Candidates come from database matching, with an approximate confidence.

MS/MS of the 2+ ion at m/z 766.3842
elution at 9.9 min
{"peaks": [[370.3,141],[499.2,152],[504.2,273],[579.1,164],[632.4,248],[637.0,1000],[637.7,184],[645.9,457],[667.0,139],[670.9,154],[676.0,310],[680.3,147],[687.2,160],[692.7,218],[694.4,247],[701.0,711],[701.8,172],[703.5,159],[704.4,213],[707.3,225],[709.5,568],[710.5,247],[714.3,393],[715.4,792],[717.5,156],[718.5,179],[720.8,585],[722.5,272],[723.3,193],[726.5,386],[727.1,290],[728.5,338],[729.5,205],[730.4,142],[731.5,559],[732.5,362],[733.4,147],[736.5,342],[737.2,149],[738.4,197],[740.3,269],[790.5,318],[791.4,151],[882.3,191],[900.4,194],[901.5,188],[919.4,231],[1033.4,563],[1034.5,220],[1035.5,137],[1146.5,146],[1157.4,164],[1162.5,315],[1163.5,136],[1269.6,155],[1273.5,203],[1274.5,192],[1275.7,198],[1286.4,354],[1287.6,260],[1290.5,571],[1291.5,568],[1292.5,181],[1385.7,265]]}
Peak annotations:
504.2  y4
632.4  y5 +K
790.5  y7 +SA
919.4  y8 +E
1033.4  y9 +N
1162.5  y10 +E
1290.5  y11 +Q
645.9  y11(2+)
370.3  b3 +IQQ
499.2  b4 +E
900.4  b8
1157.4  b10 +KE
1286.4  b11 +E
1385.7  b12 +V
882.3  b8-18
791.4  y7+i
1034.5  y9+i
1163.5  y10+i
1287.6  b11+i
1291.5  y11+i
Potential peptides:
1) IQQENESAKEEVK [secure]
Elemental formula: C63H106N18O26; Calculated monoisotopic mass: 1530.7526 Da; Precursor error: +0.8 ppm; Explained intensity: 32%; Cleavages seen: 10 of 12; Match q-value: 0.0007; Protein's organism: Drosophila melanogaster

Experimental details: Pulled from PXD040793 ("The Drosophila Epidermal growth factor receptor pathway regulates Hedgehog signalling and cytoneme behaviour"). The sample was sourced from Drosophila melanogaster. The sample: material: whole larvae; genotype: act-Gal4, Gal80ts > UAS-Ihog-RFP; treatment: RFP-Trap pull-down of Ihog-RFP; time: 18 h transgene expression; extract: RFP-Trap immunoprecipitate. Protein cleavage by trypsin. Setup: LTQ Orbitrap Velos, CID. Fragment masses are of low resolution, good to about 0.5 m/z.